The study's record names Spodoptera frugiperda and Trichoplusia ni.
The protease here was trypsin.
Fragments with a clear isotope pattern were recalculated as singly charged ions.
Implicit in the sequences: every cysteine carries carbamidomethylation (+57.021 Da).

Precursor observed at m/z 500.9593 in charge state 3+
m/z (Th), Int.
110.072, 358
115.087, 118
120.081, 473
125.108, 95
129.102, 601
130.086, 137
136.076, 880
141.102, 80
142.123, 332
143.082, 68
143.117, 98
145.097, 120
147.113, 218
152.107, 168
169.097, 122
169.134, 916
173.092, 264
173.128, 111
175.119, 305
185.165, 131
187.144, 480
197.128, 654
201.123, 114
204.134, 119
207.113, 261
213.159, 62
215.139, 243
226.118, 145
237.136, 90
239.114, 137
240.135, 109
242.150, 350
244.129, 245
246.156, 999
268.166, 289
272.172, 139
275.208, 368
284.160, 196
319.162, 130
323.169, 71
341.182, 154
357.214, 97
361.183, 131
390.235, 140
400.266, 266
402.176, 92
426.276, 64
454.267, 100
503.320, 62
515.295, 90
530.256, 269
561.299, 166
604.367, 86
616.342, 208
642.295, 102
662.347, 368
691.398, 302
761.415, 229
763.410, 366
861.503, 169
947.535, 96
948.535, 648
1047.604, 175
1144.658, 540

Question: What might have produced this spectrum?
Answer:
#1 LTAAPVSGISTIDKK [high, 99%]

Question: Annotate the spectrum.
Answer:
129.102: y1-H2O
130.086: y1-NH3
147.113: y1
187.144: a2
197.128: b2-H2O
215.139: b2
226.118: internal-TAA-H2O
240.135: internal-AAP
244.129: internal-TAA
268.166: b3-H2O
275.208: y2
284.160: internal-PVS
341.182: internal-TAAP
357.214: b4
390.235: y3
454.267: b5
503.320: y4
515.295: y10-H2O++
604.367: y5
691.398: y6
861.503: y8
948.535: y9
1047.604: y10
1144.658: y11

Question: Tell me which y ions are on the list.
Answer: y1, y2, y3, y4, y5, y6, y8, y9, y10 and y11.